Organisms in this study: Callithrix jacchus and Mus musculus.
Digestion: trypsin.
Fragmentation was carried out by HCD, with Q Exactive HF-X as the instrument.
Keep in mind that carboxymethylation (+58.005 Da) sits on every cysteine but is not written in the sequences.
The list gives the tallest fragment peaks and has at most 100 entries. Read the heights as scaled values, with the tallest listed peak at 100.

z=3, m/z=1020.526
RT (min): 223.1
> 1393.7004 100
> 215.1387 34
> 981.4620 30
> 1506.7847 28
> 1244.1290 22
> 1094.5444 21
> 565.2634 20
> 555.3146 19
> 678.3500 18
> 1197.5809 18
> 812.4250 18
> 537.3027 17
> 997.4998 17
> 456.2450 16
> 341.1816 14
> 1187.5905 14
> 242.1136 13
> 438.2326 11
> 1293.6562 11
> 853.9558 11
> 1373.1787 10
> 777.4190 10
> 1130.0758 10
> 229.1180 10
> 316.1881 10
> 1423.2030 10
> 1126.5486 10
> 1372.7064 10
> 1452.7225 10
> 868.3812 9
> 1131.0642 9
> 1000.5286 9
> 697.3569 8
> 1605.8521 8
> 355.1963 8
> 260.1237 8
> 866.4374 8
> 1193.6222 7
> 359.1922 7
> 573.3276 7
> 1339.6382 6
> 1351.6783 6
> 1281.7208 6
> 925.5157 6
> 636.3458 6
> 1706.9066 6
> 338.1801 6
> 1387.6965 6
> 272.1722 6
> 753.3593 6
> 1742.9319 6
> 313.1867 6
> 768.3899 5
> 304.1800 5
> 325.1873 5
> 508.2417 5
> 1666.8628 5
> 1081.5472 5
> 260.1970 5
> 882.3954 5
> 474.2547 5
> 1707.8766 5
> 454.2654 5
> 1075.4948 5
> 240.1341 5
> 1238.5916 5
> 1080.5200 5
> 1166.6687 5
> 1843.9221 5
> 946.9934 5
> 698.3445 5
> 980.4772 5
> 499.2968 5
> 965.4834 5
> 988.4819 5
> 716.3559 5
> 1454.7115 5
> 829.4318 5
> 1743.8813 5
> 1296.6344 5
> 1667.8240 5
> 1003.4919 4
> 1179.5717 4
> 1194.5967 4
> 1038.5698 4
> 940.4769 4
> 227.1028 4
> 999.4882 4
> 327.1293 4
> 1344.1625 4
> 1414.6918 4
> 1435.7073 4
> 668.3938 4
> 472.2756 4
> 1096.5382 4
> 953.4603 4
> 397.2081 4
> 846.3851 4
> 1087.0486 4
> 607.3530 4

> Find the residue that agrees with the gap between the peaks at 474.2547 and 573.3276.
The match is valine (V): gap 99.0729, residue mass 99.0684.

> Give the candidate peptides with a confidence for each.
TLTGTVIDSGDGVTHVIPVAEGYVIGSCIK
Confidence: secure

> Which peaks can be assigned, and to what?
215.14 (b2), 229.12 (internal ID), 242.11 (internal TGT-18), 260.12 (internal TGT), 260.20 (y2), 316.19 (b3), 338.18 (internal VTH), 355.20 (b4-18), 359.19 (internal TGTV), 397.21 (internal PVAE), 456.25 (b5-18), 474.25 (b5), 508.24 (y4), 555.31 (b6-18), 565.26 (y5), 573.33 (b6), 668.39 (b7-18), 678.35 (y6), 697.36 (y13^2), 768.39 (b16-18^2), 777.42 (y7), 940.48 (y8), 980.48 (y9-17), 997.50 (y9), 1000.53 (y19^2), 1126.55 (y10), 1130.08 (y22^2), 1179.57 (y11-18), 1187.59 (y23^2), 1197.58 (y11), 1244.13 (y24^2), 1293.66 (y25^2), 1296.63 (y12), 1344.16 (y26^2), 1372.71 (y27^2), 1393.70 (y13), 1414.69 (y28-17^2), 1423.20 (y28^2), 1454.71 (b15), 1506.78 (y14), 1605.85 (y15), 1666.86 (b17), 1742.93 (y16)

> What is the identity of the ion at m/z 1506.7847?
The peak at m/z 1506.7847 is the ion y14, which here means the last 14 residues (IPVAEGYVIGSCIK), charge 1+.

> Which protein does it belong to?
Actin-related protein 3 (Actr3, Q99JY9, Mus musculus), residues 162 to 191 (shared; other genes: 1).